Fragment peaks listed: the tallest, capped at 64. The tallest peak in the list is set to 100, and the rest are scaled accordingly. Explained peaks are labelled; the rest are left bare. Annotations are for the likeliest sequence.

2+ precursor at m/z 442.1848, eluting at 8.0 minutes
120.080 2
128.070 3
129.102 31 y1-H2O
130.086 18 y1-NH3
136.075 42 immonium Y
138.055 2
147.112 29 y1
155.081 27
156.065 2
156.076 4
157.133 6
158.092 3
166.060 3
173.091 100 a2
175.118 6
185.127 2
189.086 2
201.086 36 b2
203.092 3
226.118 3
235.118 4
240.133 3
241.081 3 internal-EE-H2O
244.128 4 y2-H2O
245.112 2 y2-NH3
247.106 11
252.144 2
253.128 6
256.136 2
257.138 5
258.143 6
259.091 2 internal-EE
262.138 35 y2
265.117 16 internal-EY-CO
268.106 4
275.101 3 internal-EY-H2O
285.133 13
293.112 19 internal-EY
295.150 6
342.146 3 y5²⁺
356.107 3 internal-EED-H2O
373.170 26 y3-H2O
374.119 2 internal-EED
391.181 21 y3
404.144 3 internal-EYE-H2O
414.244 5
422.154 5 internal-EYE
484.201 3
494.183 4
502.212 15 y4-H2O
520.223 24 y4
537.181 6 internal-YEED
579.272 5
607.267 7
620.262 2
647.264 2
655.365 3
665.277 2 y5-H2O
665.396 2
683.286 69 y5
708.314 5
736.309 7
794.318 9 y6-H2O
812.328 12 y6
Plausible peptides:
* AEYEEDK [99%]
PTMs: none | Chemical formula: C37H54N8O17 | Calculated monoisotopic mass: 882.3607 Da | Precursor mass error: -6.4 ppm | Matched intensity: 76% | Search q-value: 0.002 | Measured neutral mass: 882.355 Da | Order not shown by the fragments: none

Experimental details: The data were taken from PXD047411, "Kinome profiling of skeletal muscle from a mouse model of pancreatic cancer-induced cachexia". In terms of species, the sample is from Mus musculus. Sample details: strain: C57BL/6J; material: quadriceps muscle; extract: multiplexed kinase inhibitor bead enrichment. Digested with trypsin. The fragmentation method was HCD, and the measurements were made on Q Exactive HF.